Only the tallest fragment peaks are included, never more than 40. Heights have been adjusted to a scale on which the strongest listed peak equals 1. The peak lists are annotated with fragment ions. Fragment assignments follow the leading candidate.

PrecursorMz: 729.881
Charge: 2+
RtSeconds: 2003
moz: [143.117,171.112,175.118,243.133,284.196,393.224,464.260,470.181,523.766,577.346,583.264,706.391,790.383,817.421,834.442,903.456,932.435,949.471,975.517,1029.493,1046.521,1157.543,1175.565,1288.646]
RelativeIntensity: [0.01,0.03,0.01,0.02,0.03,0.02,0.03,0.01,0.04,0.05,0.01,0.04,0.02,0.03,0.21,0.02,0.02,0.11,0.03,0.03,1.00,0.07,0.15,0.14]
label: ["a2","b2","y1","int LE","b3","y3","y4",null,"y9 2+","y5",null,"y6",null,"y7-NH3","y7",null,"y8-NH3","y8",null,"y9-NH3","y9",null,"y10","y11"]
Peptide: AVLEPDQELAFAR - near certain, 99%
PTMs: none | Theoretical neutral mass: 1457.7514 Da | Intensity explained: 93% | Bonds covered: 10 of 12 | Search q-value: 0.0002 | From protein: Peptidase M16C associated domain-containing protein (PPAR00522_LOCUS9137, A0A7S0UV25) | Position in protein: 27-39 | Order taken from the database: A1-V2, F11-A12

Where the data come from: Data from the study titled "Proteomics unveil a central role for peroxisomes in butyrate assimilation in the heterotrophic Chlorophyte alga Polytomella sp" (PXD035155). Sample origin: Polytomella sp. SAG 198.80. Conditions of this sample: strain: SAG 198.80; material: cells; medium: HBP medium with butyrate (1 gC/L); time: exponential growth phase. Digest: trypsin. The instrument was Q Exactive HF.